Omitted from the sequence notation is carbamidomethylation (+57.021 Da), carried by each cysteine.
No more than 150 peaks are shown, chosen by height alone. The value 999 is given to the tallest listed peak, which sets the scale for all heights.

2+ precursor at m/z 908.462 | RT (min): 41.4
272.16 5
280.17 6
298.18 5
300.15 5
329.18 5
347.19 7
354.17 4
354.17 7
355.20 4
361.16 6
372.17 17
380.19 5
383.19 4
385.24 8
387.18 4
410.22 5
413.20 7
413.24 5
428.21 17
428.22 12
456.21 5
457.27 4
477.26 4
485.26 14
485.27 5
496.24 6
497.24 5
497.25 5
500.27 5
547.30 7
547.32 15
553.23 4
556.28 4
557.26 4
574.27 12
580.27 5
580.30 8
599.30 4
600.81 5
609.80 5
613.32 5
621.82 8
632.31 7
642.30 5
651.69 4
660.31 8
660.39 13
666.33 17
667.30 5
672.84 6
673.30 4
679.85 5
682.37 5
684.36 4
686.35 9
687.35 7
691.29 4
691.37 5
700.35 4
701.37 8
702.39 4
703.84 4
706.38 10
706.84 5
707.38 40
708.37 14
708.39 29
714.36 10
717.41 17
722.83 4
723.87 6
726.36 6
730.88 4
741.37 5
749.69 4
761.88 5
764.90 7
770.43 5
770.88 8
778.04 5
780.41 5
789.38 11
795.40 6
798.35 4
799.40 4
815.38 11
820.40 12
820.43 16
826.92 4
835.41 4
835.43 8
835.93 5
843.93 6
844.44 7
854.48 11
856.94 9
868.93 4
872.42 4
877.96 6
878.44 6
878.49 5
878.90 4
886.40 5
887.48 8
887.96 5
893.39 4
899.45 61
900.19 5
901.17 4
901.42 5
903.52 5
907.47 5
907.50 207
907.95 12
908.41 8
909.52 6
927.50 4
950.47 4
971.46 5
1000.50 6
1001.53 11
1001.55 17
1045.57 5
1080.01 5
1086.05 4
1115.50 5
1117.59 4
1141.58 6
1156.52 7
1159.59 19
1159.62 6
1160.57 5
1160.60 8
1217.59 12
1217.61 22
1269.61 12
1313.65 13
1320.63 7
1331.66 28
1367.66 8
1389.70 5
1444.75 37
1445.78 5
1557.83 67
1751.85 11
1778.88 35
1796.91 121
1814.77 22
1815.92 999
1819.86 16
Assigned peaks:
347.19 y3
547.32 y5
660.39 y6
717.41 y7
854.48 y8
1001.53 y9
1217.61 y11
1331.66 y12
666.33 y12²⁺
1444.75 y13
1557.83 y14
843.93 y15²⁺
372.17 b3
485.26 b4
599.30 b5
700.35 b6
815.38 b7
1156.52 b10
1269.61 b11
770.88 b14²⁺
835.41 b15²⁺
329.18 y3-H2O
1313.65 y12-H2O
714.36 y13-NH3²⁺
835.43 y15-NH3²⁺
354.17 b3-H2O
798.35 b7-NH3
726.36 b13-H2O²⁺
761.88 b14-H2O²⁺
899.45 precursor-H2O²⁺
1815.92 precursor
300.15 int. VAE
835.93 y15-NH3²⁺+i
844.44 y15²⁺+i
Possible peptides:
1. EELLNTDFHGITVAEK - very high
Modifications: none; Theoretical neutral mass: 1814.9050 Da; Bonds covered: 14 of 15; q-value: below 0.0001; Source protein: Elongation factor Ts (tsf, A0A3M7L7Q4); Measured neutral mass: 1814.909 Da; Order not shown by the fragments: T12-V13

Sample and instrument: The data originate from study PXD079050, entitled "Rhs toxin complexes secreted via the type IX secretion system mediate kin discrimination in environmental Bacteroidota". This one is from Chryseobacterium nematophagum. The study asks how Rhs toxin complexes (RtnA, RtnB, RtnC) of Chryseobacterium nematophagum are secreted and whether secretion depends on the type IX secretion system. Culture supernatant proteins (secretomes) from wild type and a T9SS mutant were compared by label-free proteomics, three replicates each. Sample details: material: culture supernatant (secreted proteins); genotype: wild type; time: overnight culture; extract: TCA precipitation. The peptides come from proteins digested with trypsin. Tandem mass spectra were obtained on timsTOF HT.